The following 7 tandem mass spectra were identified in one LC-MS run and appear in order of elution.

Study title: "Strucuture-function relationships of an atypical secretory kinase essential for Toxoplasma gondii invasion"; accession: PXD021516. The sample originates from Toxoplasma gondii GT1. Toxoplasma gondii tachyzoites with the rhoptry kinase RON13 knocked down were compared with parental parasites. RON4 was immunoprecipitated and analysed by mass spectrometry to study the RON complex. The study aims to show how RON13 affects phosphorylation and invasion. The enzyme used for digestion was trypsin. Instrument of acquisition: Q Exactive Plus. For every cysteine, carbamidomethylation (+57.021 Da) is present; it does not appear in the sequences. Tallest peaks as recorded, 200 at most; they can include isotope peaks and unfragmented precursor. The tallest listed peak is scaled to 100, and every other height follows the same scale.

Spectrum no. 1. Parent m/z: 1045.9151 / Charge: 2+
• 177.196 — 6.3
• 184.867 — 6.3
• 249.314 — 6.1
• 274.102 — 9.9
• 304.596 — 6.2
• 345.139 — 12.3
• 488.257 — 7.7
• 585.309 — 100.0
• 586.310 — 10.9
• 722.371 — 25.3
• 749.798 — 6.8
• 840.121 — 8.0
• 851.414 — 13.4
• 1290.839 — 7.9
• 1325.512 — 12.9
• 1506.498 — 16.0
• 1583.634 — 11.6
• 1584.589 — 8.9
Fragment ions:
488.257 → y4
585.309 → y5 +P
722.371 → y6 +H
851.414 → y7 +E
1325.512 → y11
1583.634 → y13 +EE
274.102 → b3 +SGE
345.139 → b4 +A
1506.498 → b13
586.310 → y5 M+1
Match: SGEAYEEDDEDEHPGQQR
Estimated confidence: fairly confident

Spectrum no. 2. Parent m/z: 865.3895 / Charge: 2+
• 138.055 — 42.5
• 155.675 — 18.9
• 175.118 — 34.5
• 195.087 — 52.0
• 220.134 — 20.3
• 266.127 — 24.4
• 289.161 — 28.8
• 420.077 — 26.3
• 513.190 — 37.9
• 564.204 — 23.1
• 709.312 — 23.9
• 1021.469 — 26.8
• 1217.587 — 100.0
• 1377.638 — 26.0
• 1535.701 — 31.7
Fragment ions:
175.118 → y1 +R
1021.469 → y10
1217.587 → y12 +PV
1377.638 → y13 +C
1535.701 → y15 +AS
195.087 → b2 +HG
266.127 → b3 +A
513.190 → b5 +SC
709.312 → b7 +PV
Match: HGASCPVGIGVSCSADR
Estimated confidence: fairly confident

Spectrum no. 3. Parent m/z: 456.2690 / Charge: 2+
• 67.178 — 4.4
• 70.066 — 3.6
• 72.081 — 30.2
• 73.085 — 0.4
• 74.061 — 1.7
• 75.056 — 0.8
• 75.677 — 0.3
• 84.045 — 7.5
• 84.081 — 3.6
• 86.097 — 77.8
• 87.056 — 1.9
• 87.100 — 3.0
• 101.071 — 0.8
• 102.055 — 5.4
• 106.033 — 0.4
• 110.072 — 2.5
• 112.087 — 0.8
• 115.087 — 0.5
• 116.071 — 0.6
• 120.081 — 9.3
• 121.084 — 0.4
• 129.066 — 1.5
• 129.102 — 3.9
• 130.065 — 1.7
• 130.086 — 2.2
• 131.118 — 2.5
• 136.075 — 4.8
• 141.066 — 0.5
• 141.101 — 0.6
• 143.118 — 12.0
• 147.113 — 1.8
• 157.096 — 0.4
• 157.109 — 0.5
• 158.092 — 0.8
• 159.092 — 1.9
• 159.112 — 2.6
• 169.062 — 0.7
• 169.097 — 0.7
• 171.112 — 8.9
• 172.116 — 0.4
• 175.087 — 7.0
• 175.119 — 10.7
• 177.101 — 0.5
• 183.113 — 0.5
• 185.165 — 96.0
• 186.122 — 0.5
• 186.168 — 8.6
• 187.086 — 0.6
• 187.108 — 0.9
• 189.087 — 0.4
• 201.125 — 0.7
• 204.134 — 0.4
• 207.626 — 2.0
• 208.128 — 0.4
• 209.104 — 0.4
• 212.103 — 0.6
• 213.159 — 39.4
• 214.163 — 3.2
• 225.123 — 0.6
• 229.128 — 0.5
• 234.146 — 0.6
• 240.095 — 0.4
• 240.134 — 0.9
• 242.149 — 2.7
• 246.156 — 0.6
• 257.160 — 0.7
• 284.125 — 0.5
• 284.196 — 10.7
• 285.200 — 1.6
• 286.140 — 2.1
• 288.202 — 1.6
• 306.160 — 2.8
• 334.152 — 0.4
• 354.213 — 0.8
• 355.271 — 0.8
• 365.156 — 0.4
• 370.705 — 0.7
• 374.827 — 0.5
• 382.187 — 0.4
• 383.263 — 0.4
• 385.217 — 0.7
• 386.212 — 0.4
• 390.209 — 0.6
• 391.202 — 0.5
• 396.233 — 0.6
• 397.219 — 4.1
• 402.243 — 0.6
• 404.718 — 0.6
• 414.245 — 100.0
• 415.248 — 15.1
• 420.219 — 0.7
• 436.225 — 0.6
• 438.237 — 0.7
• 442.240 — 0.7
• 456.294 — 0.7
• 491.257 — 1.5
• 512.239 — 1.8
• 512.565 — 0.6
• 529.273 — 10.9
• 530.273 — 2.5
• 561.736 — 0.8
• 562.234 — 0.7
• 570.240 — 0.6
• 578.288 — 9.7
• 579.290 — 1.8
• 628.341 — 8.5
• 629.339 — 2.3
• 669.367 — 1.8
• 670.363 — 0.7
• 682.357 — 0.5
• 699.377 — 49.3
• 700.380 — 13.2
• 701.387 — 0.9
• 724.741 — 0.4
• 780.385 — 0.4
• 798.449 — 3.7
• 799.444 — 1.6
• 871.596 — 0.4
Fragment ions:
175.119 → y1 +R
246.156 → y2 +A
414.245 → y4 +PA
207.626 → y4++
529.273 → y5 +D
628.341 → y6 +V
699.377 → y7 +A
798.449 → y8 +V
213.159 → b2 +LV
284.196 → b3 +A
383.263 → b4 +V
157.109 → y1-H2O
158.092 → y1-NH3
229.128 → y2-NH3
396.233 → y4-H2O
397.219 → y4-NH3
306.160 → y6-NH3++
682.357 → y7-NH3
185.165 → a2
355.271 → a4
141.101 → int. PA-CO
143.118 → int. VA-CO
169.097 → int. PA
171.112 → int. VA
240.134 → int. PAA
284.125 → int. DPA
286.140 → int. AVD
70.066 → imm. P
72.081 → imm. V
86.097 → imm. L/I
112.087 → imm. R-NH3
73.085 → imm. V M+1
87.100 → imm. L/I M+1
172.116 → int. VA M+1
186.168 → a2 M+1
208.128 → y4++ M+1
214.163 → b2 M+1
285.200 → b3 M+1
415.248 → y4 M+1
530.273 → y5 M+1
629.339 → y6 M+1
700.380 → y7 M+1
701.387 → y7 M+2
Match: LVAVDPAAR
Estimated confidence: confident

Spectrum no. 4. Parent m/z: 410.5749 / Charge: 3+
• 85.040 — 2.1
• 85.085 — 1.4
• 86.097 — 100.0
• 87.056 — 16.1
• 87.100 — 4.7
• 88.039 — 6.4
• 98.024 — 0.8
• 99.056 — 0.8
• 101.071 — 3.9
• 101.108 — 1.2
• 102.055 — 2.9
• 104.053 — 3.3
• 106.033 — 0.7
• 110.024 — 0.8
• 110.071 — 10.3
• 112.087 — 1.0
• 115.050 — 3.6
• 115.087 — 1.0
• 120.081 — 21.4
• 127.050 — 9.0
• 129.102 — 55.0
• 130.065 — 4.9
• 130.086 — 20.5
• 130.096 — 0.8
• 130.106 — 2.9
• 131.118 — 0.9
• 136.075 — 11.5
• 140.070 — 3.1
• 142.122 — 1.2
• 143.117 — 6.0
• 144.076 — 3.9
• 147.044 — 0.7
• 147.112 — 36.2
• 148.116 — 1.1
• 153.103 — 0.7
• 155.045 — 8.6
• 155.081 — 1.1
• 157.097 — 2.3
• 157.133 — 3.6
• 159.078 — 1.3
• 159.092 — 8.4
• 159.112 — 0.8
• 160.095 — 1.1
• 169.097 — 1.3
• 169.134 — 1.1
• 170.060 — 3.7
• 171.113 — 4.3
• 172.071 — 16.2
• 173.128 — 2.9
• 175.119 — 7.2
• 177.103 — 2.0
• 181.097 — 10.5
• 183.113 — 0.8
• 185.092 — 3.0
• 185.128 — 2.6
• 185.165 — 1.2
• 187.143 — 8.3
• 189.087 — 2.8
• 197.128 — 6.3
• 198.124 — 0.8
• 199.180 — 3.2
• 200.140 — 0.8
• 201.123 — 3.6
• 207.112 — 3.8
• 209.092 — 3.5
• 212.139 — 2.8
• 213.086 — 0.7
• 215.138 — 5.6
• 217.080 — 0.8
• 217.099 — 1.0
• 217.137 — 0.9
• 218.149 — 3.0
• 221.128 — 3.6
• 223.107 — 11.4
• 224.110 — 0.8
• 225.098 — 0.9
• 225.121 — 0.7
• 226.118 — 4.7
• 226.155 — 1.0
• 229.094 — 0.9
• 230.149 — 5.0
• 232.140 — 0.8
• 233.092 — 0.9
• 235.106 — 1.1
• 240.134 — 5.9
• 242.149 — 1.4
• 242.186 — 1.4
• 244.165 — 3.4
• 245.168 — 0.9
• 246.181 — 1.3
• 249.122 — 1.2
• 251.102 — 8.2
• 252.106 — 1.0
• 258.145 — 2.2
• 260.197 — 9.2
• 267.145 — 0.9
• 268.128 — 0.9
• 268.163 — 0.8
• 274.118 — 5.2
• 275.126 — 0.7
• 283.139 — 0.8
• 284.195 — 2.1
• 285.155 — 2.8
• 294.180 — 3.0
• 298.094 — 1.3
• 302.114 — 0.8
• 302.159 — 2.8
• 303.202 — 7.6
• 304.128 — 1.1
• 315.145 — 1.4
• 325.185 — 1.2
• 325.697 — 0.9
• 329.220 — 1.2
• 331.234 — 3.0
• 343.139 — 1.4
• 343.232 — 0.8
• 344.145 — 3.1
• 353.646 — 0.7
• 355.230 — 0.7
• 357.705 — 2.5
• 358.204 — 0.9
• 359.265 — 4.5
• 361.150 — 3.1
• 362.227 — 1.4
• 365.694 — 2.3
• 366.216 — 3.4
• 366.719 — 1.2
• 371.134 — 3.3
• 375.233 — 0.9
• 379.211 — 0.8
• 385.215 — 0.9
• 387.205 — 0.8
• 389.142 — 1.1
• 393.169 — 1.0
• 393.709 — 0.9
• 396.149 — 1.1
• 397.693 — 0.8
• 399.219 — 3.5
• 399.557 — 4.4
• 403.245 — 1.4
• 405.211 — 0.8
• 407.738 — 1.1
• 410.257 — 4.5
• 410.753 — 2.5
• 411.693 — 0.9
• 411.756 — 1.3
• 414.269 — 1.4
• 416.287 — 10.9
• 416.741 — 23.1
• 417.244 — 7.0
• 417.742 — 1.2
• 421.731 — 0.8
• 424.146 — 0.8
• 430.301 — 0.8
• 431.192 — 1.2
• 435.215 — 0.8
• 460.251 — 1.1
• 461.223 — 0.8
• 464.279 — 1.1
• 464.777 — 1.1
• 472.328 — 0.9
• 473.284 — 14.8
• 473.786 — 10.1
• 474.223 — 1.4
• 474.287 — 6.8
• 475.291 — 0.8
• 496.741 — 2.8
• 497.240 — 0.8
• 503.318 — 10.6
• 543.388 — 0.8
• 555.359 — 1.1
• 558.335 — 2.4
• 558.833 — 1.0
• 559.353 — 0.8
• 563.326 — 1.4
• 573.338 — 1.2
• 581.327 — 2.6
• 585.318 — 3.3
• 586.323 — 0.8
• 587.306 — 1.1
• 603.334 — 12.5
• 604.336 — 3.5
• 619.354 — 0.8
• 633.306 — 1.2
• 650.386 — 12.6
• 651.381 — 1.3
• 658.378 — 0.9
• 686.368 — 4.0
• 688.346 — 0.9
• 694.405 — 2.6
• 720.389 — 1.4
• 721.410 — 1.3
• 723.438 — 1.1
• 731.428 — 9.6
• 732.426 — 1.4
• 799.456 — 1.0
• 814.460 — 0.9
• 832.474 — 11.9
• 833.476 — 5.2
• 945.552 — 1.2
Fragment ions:
147.112 → y1 +K
260.197 → y2 +L
359.265 → y3 +V
603.334 → y5 +ED
731.428 → y6 +K
366.216 → y6++
832.474 → y7 +T
416.741 → y7++
945.552 → y8 +I
473.284 → y8++
558.335 → y10++ +GL
172.071 → b2 +NG
285.155 → b3 +L
129.102 → y1-H2O
130.086 → y1-NH3
242.186 → y2-H2O
585.318 → y5-H2O
357.705 → y6-NH3++
814.460 → y7-H2O
407.738 → y7-H2O++
464.279 → y8-H2O++
155.045 → b2-NH3
267.145 → b3-H2O
268.128 → b3-NH3
87.056 → a1
144.076 → a2
187.143 → int. IT-CO
197.128 → int. IT-H2O
212.139 → int. TK-H2O
215.138 → int. IT
230.149 → int. TK
240.134 → int. KE-H2O
258.145 → int. KE
284.195 → int. GLI
343.232 → int. ITK
344.145 → int. EDV
86.097 → imm. L/I
88.039 → imm. D
101.108 → imm. K
102.055 → imm. E
87.100 → imm. L/I M+1
148.116 → y1 M+1
358.204 → y6-NH3++ M+1
366.719 → y6++ M+1
417.244 → y7++ M+1
417.742 → y7++ M+2
464.777 → y8-H2O++ M+1
473.786 → y8++ M+1
474.287 → y8++ M+2
558.833 → y10++ M+1
586.323 → y5-H2O M+1
604.336 → y5 M+1
732.426 → y6 M+1
833.476 → y7 M+1
Match: NGLITKEDVLK
Estimated confidence: confident
Probable co-eluting peptide: VAAAFLTK, charge 2, m/z 410.75; its peaks: b2 171.113, b3 242.149, b5 460.251, b6 573.338, y6 650.386

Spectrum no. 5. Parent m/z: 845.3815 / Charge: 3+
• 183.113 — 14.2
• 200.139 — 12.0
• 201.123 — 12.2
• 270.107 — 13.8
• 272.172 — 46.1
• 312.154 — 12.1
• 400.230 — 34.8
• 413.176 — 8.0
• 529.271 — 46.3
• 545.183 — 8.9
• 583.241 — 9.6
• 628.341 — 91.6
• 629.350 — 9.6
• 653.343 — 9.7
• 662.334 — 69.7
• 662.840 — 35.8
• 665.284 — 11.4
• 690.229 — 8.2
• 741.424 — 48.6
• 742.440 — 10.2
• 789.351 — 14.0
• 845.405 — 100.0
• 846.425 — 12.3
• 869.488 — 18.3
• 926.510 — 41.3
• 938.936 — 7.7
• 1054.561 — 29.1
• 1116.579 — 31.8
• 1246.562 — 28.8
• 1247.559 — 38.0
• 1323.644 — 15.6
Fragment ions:
272.172 → y2 +PR
400.230 → y3 +Q
529.271 → y4 +E
628.341 → y5 +V
741.424 → y6 +I
869.488 → y7 +Q
926.510 → y8 +G
1054.561 → y10 +GA
662.334 → y13++ +PGD
545.183 → b6-H2O
270.107 → int. PGD
629.350 → y5 M+1
662.840 → y13++ M+1
Match: SSDGSEYLDEQPGDGAGQIVEQPR
Estimated confidence: fairly confident

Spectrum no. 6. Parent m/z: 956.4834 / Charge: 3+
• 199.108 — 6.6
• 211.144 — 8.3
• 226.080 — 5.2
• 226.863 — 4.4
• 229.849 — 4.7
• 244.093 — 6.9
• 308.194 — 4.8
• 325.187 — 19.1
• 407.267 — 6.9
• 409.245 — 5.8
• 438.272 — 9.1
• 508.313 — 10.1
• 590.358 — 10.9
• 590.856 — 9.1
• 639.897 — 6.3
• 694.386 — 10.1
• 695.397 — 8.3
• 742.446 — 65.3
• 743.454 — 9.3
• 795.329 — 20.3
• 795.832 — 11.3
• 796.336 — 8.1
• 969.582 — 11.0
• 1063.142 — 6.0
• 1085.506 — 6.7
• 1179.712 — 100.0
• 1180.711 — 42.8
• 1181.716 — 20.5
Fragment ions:
742.446 → y7
969.582 → y9 +NI
1179.712 → y11 +PL
590.358 → y11++
639.897 → y12++ +V
199.108 → b2 +TP
409.245 → b4 +PI
508.313 → b5 +V
211.144 → int. PI
226.080 → int. EN-H2O
244.093 → int. EN
325.187 → int. PLN
407.267 → int. PPIV
438.272 → int. PLNI
590.856 → y11++ M+1
743.454 → y7 M+1
1180.711 → y11 M+1
1181.716 → y11 M+2
Match: TPPIVCENSSCTNEVPLNIPNATLVK
Estimated confidence: fairly confident

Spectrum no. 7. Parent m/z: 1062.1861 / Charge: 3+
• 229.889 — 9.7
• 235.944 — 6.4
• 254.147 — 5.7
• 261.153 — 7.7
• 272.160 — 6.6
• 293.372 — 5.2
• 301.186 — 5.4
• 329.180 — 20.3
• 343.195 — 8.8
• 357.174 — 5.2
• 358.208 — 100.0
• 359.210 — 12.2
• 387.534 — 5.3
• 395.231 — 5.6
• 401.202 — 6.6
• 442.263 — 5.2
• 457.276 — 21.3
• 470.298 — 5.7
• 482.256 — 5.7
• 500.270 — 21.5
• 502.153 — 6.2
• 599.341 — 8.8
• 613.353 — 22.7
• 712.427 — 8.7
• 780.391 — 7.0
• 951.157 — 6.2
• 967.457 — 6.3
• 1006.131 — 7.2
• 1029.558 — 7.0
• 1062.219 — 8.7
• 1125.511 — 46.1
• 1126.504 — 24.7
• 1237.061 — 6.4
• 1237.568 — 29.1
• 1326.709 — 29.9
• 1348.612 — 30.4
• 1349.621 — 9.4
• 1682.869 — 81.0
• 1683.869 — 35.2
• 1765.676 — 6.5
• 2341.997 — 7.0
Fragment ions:
261.153 → y2 +NK
358.208 → y3 +P
457.276 → y4 +V
1348.612 → y11
1237.061 → y21++
500.270 → b5
613.353 → b6 +I
712.427 → b7 +V
482.256 → b5-H2O
272.160 → int. TGI
329.180 → int. TIN
395.231 → int. VPPT
401.202 → int. LETG
359.210 → y3 M+1
1349.621 → y11 M+1
Match: VLETGIVPPTINQEETDPECDLNYVPNK
Estimated confidence: fairly confident